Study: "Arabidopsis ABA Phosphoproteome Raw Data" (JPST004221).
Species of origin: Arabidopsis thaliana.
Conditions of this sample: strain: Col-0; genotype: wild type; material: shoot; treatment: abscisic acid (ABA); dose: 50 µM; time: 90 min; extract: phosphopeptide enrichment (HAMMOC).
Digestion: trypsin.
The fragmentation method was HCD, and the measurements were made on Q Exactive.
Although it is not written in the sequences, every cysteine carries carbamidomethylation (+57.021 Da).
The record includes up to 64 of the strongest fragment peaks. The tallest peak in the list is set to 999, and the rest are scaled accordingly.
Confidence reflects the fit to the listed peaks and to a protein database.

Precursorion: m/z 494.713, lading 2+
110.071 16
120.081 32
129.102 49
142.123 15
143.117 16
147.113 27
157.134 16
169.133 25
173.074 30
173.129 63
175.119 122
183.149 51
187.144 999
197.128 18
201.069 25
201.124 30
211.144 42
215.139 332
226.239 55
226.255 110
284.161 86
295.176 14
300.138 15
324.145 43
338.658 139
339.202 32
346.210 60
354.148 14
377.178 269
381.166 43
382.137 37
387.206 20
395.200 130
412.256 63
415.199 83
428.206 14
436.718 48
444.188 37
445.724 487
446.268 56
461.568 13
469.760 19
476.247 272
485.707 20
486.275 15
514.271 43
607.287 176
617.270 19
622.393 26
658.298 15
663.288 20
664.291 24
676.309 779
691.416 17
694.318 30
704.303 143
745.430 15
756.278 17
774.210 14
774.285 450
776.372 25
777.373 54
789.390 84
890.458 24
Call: TLS[Phospho]MVSDR 0.99
Elemental formula: C36H66N11O17PS
Calculated mass: 987.4096 Da
Matched intensity: 75%
Cleavages seen: 6 of 7
Observed mass: 987.411 Da
Residues whose order the peaks leave open: S6-D7
Assigned peaks: 187.144 = a2 | 676.309 = y6-H3PO4 | 445.724 = parent-H3PO4 2+ | 774.285 = y6 | 215.139 = b2 | 476.247 = y4 | 377.178 = y3 | 607.287 = y5 | 338.658 = y6-H3PO4 2+ | 395.200 = y7-H3PO4 2+ | 175.119 = y1 | 284.161 = b3-H3PO4 | 789.390 = y7-H3PO4 | 415.199 = b4-H3PO4 | 514.271 = b5-H3PO4 | 444.188 = y7 2+ | 382.137 = b3 | 485.707 = parent-H2O 2+ | 197.128 = b2-H2O | 756.278 = y6-H2O